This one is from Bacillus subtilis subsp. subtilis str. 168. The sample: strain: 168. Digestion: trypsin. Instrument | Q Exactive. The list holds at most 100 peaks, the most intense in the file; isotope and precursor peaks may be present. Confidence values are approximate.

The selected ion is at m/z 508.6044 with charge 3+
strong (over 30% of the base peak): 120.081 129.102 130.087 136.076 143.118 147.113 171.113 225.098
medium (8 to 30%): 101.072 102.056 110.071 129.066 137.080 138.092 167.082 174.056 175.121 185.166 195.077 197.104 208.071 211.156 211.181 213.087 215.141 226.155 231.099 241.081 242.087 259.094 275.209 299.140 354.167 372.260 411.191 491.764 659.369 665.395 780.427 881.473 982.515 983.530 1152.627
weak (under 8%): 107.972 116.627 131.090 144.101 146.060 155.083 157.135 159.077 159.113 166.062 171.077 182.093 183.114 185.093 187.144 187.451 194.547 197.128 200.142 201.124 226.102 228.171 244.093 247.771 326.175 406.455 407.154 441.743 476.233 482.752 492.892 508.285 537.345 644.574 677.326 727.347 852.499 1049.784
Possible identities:
* EEIGLTTDQYVKK (99%)
Calculated monoisotopic mass: 1522.7879 Da | Cleavages seen: 9 of 12 | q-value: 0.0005 | Taxon: Bacillus subtilis | Order not fixed by the main ion series: G4-L5, Y10-V11
What each peak is:
m/z 147.113: y1
m/z 275.209: y2
m/z 537.345: y4
m/z 665.395: y5
m/z 780.427: y6
m/z 881.473: y7
m/z 982.515: y8
m/z 491.764: y8++
m/z 1152.627: y10
m/z 259.094: b2
m/z 129.102: y1-H2O
m/z 130.087: y1-NH3
m/z 482.752: y8-H2O++
m/z 241.081: b2-H2O
m/z 354.167: b3-H2O
m/z 411.191: b4-H2O
m/z 102.056: a1
m/z 231.099: a2
m/z 407.154: internal DQY
m/z 101.072: imm Q
m/z 136.076: imm Y
m/z 131.090: y1-NH3 M+1
m/z 137.080: imm Y M+1
m/z 242.087: b2-H2O M+1